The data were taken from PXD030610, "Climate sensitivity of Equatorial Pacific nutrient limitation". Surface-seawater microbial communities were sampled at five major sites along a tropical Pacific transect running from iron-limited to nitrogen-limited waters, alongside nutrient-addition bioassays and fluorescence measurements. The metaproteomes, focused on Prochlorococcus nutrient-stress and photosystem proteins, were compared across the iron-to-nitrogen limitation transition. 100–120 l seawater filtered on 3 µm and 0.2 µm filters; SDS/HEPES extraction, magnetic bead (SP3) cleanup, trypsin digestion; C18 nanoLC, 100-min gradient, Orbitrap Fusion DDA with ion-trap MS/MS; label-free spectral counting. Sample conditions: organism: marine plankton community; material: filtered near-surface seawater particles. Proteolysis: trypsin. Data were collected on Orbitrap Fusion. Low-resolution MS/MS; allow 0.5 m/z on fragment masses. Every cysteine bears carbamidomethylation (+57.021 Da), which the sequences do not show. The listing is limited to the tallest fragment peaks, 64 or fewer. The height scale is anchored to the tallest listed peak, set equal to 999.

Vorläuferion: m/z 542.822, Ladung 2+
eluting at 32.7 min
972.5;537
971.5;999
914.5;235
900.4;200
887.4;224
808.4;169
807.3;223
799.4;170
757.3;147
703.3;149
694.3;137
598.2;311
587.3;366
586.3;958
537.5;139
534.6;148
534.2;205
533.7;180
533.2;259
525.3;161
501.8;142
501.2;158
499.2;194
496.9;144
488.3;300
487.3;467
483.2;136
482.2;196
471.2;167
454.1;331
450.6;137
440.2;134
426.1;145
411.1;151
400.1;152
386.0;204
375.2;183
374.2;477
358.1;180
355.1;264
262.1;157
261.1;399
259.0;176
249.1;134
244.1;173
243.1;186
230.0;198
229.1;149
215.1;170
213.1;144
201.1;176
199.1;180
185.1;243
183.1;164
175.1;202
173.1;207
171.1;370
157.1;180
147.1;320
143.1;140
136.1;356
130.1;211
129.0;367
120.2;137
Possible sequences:
  IGDNVVIINK (0.99)
PTMs: none; Elemental formula: C48H85N13O15; Matched intensity: 47%; Cleavages seen: 9 of 9; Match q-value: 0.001; Precursor neutral mass: 1083.629 Da
Interpreted peaks: 129.0 (y1-H2O) | 143.1 (a2) | 147.1 (y1) | 171.1 (b2) | 243.1 (y2-H2O) | 261.1 (y2) | 374.2 (y3) | 400.1 (b4) | 471.2 (a5) | 482.2 (b5-NH3) | 487.3 (y4) | 499.2 (b5) | 533.7 (precursor-H2O++) | 586.3 (y5) | 587.3 (y5 isotope) | 598.2 (b6) | 799.4 (y7) | 914.5 (y8) | 971.5 (y9) | 972.5 (y9 isotope)